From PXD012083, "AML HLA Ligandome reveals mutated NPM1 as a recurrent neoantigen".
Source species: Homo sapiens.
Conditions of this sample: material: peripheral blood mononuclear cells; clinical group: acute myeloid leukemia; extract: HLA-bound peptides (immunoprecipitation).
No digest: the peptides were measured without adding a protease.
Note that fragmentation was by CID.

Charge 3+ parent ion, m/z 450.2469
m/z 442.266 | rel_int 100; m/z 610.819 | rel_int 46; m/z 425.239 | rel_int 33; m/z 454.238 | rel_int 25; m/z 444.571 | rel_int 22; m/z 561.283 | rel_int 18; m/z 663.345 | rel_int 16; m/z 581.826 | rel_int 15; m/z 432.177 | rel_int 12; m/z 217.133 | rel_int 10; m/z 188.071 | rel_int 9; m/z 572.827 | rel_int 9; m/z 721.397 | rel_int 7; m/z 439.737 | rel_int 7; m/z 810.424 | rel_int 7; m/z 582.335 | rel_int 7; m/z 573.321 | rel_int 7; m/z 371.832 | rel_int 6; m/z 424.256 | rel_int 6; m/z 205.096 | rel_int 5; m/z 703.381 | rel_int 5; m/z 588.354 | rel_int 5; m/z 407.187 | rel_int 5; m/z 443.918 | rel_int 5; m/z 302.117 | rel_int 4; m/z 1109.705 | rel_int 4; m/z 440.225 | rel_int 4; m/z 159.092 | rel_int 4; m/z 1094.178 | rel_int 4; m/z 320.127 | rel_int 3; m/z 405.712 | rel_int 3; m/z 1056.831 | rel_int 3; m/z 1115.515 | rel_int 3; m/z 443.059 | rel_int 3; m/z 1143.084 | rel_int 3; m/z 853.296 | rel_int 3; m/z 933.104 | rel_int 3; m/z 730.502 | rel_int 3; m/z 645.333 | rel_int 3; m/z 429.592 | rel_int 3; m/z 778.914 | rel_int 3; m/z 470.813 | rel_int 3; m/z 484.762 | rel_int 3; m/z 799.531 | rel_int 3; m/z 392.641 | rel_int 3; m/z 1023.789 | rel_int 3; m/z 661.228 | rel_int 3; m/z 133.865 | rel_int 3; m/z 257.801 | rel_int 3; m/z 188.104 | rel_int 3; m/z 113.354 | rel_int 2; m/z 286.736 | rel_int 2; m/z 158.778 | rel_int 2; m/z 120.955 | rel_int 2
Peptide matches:
  KVVDPFSKKDW: near certain
Modified residues: none; Elemental formula: C64H97N15O17; Error: +0.1 ppm; Bonds covered: 7 of 10; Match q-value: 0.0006; From protein: Small ribosomal subunit protein eS1 (RPS3A, P61247); Residues: 20-30; Neutral mass: 1347.719 Da; Order not shown by the fragments: V3-D4, S7-K9
Assigned peaks:
| m/z | ion |
|---|---|
| 205.10 | y1+ |
| 320.13 | y2+ |
| 663.35 | y5+ |
| 810.42 | y6+ |
| 405.71 | y6++ |
| 454.24 | y7++ |
| 561.28 | y9++ |
| 610.82 | y10++ |
| 442.27 | b4+ |
| 572.83 | b10++ |
| 302.12 | y2-H2O+ |
| 645.33 | y5-H2O+ |
| 424.26 | b4-H2O+ |
| 425.24 | b4-NH3+ |
| 444.57 | precursor-NH3+++ |
| 588.35 | int(PFSKK) |
| 703.38 | int(PFSKKD) |
| 159.09 | Imm-W |